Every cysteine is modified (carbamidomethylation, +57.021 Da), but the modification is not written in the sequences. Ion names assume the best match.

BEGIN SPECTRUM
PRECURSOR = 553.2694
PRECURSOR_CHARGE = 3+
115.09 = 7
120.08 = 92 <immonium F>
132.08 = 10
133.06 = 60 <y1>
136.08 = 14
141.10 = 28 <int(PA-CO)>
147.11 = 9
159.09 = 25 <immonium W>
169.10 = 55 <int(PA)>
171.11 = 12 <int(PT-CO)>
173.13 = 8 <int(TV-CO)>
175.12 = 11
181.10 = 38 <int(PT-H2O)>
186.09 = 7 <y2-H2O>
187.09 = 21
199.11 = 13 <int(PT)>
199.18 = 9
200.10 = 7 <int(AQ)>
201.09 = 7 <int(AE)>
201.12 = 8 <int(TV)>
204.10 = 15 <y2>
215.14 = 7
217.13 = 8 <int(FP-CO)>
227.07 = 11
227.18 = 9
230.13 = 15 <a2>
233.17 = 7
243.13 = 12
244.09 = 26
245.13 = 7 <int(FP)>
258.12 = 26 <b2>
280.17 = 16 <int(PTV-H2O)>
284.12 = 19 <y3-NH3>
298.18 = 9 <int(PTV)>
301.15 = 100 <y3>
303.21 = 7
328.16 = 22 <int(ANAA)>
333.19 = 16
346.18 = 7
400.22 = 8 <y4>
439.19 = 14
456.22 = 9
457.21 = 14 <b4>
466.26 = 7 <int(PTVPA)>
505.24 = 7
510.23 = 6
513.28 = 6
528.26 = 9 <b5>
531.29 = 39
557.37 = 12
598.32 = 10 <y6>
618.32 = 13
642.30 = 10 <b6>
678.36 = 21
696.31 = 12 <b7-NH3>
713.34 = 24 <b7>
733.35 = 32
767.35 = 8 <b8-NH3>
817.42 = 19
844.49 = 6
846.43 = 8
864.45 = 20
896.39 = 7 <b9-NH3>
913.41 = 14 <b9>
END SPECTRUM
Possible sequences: {"AWAQANAAEFPTVPAN": 0.98}
Elemental formula: C75H108N20O23
Theoretical neutral mass: 1656.7896 Da
Bonds covered: 11 of 15
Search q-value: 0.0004
Protein: sphingolipid C(9)-methyltransferase (SMACR_02133, A0A8S8ZW78)
Organism: Sordaria macrospora
Precursor neutral mass: 1656.786 Da

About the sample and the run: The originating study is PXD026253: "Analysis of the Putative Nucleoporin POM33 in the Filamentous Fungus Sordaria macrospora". The sample was prepared from Sordaria macrospora. The study asks which proteins interact with the putative nucleoporin POM33 in Sordaria macrospora, and whether it anchors the STRIPAK complex. TagRFP-T pulldowns from a POM33-TagRFP-T complemented deletion strain were compared with a free TagRFP-T control strain, with three biological replicates in two independent experiments, followed by label-free quantification. Mycelium grown 3 d in liquid BMM; anti-TagRFP-T immunoprecipitation on Protein G Dynabeads; SDS-PAGE, lanes cut into 4 pieces, tryptic in-gel digestion, C18 StageTips; nanoLC C18 94 min gradient, Q Exactive HF, top10 HCD DDA; MaxQuant LFQ. Sample details: material: mycelium; medium: biomalt maize medium (BMM), liquid; time: 3 days growth; extract: anti-TagRFP-T pulldown, in-gel tryptic digest. The proteins underwent trypsin digestion. MS/MS acquired on Q Exactive HF. Multiply charged fragments may be listed at their singly charged m/z, since the data were charge-deconvoluted.